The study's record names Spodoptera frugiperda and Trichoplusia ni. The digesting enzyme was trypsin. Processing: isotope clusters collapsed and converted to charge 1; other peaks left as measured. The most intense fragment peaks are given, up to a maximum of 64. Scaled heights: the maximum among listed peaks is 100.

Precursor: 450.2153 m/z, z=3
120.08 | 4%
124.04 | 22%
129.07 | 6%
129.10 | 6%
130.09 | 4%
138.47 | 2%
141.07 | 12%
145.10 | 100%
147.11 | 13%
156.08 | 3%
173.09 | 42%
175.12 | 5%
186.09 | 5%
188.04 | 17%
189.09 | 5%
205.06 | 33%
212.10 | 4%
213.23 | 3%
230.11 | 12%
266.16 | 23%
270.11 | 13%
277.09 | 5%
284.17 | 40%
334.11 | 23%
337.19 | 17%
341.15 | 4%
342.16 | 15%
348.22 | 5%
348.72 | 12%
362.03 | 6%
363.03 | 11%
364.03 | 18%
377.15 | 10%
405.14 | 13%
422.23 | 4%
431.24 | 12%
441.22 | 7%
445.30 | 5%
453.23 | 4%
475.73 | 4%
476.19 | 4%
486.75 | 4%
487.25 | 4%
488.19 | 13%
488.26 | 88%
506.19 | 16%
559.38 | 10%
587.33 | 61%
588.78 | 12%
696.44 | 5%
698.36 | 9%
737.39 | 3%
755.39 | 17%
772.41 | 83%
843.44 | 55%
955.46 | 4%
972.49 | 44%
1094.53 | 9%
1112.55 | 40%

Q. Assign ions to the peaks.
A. 120.08 F immonium; 129.07 int(AG); 129.10 y1-18; 130.09 y1-17; 145.10 a2; 147.11 y1; 173.09 b2; 186.09 int(GQ); 205.06 int(GM(+15.99)); 212.10 b3-18; 230.11 b3; 266.16 y2-18; 277.09 int(M(+15.99)E); 284.17 y2; 334.11 int(GM(+15.99)E); 342.16 int(GFH); 377.15 b4; 405.14 int(AGM(+15.99)E); 422.23 y8^2+; 431.24 y3; 441.22 int(VGFH); 486.75 y9^2+; 487.25 y9^2+ isotope; 488.19 b5-18; 488.26 y4; 506.19 b5; 587.33 y5; 588.78 y11^2+; 698.36 y6-17; 755.39 y7-17; 772.41 y7; 843.44 y8; 955.46 y9-17; 972.49 y9; 1112.55 y11-64

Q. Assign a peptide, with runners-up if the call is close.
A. TAGM(+15.99)EAGQVGFHK
Confidence in the match: 99%

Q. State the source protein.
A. Coiled-coil domain-containing protein 25 (LOC113501022, A0A7E5WAR7, Trichoplusia ni), residues 100 to 112.